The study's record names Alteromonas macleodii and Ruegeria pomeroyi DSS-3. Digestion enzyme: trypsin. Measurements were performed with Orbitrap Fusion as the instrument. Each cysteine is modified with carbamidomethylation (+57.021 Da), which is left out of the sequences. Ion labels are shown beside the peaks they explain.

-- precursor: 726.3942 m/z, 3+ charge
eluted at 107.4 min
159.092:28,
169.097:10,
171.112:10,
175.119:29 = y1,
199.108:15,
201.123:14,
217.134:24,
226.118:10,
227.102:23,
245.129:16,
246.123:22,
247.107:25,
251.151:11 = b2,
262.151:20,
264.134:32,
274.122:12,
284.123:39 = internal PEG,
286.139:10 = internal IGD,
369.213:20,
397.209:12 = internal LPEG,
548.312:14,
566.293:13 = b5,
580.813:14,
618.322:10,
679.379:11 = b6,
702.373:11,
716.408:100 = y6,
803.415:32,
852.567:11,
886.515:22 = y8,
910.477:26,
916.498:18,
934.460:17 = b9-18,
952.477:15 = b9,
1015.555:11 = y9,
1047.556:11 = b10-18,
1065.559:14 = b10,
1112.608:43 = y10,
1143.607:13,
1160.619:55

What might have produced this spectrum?
* LHESVIGDTLPEGLPAPYLR (prob. 99%)